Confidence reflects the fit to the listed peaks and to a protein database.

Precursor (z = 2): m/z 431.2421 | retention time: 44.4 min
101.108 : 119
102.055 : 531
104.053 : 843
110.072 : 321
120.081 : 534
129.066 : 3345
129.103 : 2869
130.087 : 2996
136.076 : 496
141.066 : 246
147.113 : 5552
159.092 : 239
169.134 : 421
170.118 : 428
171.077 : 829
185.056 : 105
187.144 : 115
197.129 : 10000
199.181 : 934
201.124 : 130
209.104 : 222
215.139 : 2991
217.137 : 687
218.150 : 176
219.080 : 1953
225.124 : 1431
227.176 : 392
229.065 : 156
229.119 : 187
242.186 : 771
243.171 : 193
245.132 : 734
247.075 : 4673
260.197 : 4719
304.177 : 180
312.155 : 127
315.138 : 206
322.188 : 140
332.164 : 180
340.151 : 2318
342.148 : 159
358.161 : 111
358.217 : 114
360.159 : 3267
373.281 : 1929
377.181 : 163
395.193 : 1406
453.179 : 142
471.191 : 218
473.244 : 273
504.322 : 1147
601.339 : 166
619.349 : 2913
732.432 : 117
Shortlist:
  EIDMLLK (prob. 99%)
Chemical formula: C38H68N8O12S | Monoisotopic mass: 860.4677 Da | Error: +2.2 ppm | Share of listed intensity explained: 69% | Cleavages seen: 6 of 6 | Protein: Programmed cell death protein 4 (Pdcd4, Q61823) | Taxon: Mus musculus | Residues whose order the peaks leave open: none
Interpreted peaks: 147.113 = y1, 260.197 = y2, 373.281 = y3, 504.322 = y4, 619.349 = y5, 732.432 = y6, 358.161 = b3, 129.103 = y1-H2O, 130.087 = y1-NH3, 242.186 = y2-H2O, 243.171 = y2-NH3, 601.339 = y5-H2O, 225.124 = b2-H2O, 340.151 = b3-H2O, 471.191 = b4-H2O, 102.055 = a1, 215.139 = a2, 199.181 = LL-CO internal, 201.124 = ID-CO internal, 217.137 = ML-CO internal, 219.080 = DM-CO internal, 227.176 = LL internal, 229.119 = ID internal, 245.132 = ML internal, 247.075 = DM internal, 358.217 = MLL internal, 360.159 = IDM internal, 473.244 = IDML internal, 101.108 = Imm-K, 104.053 = Imm-M

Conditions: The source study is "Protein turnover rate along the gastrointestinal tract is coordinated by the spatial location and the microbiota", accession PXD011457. The sample is from Mus musculus. The sample: fraction: SAX fraction pH 3. Digestion enzyme: trypsin. For these spectra the fragmentation method was HCD.